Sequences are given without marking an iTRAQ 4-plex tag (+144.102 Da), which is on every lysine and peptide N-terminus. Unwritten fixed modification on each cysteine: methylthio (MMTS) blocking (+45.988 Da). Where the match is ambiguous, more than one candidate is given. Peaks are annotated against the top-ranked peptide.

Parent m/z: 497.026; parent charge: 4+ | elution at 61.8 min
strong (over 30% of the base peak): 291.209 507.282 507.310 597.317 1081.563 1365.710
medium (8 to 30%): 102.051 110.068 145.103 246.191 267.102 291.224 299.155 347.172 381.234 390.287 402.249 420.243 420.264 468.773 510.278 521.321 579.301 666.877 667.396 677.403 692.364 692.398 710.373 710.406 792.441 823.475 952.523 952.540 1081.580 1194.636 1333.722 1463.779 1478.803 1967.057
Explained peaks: 507.28 is y3, 1365.71 is b11, 597.32 is b4, 1081.56 is b8, 402.25 is y2-18, 579.30 is b4-18, 692.40 is b5-18, 1194.64 is b9, 952.52 is b7, 381.23 is b2, 420.26 is y2, 510.28 is b3, 710.41 is b5, 823.48 is b6, 299.16 is b4(2+), 677.40 is y5, 1478.80 is b12
Proposed sequence: VHESILEEINGLSEK
Match probability: 99%
Modifications: only the fixed ones
Molecular formula: C81[13C]6H145N21[15N]2O29
Explained intensity: 48%
Cleavages seen: 12 of 14
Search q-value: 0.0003
Residues whose order the peaks leave open: V1-H2, E14-K15

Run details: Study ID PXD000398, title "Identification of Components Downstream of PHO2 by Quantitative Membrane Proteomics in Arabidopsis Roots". Source organism: Arabidopsis thaliana. Experimental condition: material: root; fraction: SCX fraction 48. Proteins were cut into peptides with trypsin. The peptides were measured on TripleTOF 5600.